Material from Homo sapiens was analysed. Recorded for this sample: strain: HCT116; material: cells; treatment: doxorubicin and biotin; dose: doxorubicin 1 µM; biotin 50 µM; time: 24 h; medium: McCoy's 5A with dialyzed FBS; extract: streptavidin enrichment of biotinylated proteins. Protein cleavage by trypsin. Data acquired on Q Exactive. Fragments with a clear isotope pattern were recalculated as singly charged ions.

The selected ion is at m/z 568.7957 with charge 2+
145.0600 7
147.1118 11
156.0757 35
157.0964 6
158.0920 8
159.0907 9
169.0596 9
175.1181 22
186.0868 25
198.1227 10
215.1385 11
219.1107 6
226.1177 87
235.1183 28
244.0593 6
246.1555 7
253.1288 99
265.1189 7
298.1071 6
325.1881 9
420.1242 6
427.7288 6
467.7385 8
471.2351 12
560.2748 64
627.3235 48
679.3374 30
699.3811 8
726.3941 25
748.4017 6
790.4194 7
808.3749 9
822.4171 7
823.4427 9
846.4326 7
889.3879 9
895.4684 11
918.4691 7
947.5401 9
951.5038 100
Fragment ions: [(951.50, "y9"), (253.13, "y2"), (226.12, "int(PQ)"), (627.32, "y6"), (156.08, "y1"), (235.12, "y2-H2O"), (186.09, "b2"), (726.39, "y7"), (471.24, "y4"), (198.12, "int(PQ-CO)"), (325.19, "int(PQV)"), (169.06, "b2-NH3"), (467.74, "y9-NH3++"), (158.09, "a2"), (427.73, "y8++"), (157.10, "int(VG)"), (219.11, "int(AF)")]
Matches:
1. ANPQVGVAFPH (prob. 0.99)
Error: -0.5 ppm
Intensity explained: 65%
Bonds covered: 7 of 10
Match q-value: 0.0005
Organism: Homo sapiens